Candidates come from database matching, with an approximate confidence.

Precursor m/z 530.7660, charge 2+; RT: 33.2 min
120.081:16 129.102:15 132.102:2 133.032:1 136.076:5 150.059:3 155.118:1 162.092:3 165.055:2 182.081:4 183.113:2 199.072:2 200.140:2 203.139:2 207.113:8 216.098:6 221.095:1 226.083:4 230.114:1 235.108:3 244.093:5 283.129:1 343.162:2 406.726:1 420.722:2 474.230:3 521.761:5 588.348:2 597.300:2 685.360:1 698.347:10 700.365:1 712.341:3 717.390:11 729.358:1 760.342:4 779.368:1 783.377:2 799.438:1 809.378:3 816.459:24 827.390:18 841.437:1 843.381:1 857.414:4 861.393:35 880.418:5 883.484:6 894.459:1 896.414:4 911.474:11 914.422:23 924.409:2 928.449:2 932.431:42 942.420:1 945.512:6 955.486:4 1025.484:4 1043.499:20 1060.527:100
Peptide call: KATGRYYAM (99%)
Formula: C47H73N13O13S
Explained intensity: 53%
Cleavages seen: 5 of 8
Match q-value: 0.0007
Marked peaks: 136.076 immonium Y | 150.059 y1 | 183.113 b2-17 | 200.140 b2 | 221.095 y2 | 230.114 int. ATG | 420.722 b7(2+) | 521.761 p-18(2+) | 760.342 y6 | 843.381 y7-18 | 861.393 y7 | 883.484 a8 | 911.474 b8 | 914.422 y8-18 | 932.431 y8 | 1060.527 p
Probably mixed in: NEVERTQAL, charge 2, m/z 530.28; its peaks: 132.102 y1 | 203.139 y2 | 244.093 b2 | 343.162 b3 | 588.348 y5 | 717.390 y6 | 729.358 b6 | 816.459 y7 | 857.414 b7 | 928.449 b8

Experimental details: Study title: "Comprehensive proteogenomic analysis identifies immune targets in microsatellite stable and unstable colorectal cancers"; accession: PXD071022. Taxon: Homo sapiens. Sample conditions: material: primary tumor tissue (colon); clinical group: colorectal adenocarcinoma; extract: HLA class I peptides (W6/32 immunoprecipitation). There was no protease digestion in this experiment. Acquisition instrument: Orbitrap Ascend.